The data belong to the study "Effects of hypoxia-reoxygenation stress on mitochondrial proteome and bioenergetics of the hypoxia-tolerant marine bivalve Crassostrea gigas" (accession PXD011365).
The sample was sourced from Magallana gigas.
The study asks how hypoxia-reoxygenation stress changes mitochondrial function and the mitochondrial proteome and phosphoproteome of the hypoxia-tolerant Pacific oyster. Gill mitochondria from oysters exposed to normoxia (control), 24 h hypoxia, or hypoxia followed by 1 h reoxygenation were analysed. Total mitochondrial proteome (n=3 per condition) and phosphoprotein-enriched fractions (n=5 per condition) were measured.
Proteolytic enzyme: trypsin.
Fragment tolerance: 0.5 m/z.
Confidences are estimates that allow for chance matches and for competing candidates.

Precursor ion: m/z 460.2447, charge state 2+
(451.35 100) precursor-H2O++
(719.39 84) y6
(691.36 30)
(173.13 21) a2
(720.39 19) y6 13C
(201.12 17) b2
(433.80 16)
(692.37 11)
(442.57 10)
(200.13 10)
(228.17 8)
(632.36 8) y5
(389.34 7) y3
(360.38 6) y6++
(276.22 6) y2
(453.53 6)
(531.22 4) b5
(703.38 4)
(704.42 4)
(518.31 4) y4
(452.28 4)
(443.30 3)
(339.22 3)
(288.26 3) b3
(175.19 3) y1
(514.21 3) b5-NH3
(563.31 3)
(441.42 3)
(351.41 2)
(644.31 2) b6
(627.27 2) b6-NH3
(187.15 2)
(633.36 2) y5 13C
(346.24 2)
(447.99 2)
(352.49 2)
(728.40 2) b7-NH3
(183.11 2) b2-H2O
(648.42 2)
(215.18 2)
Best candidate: SLSNEITR
ID confidence: high
Modifications: none
Formula: C37H66N12O15
Calculated monoisotopic mass: 918.4771 Da
Error: -2.4 ppm
Bonds covered: 6 of 7
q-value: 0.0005
Protein match: Signal peptide, CUB and EGF-like domain-containing protein 3 (CGI_10020353, K1R890)
Residues: 163-170
Measured neutral mass: 918.475 Da
Stretches of unproven order: S1-L2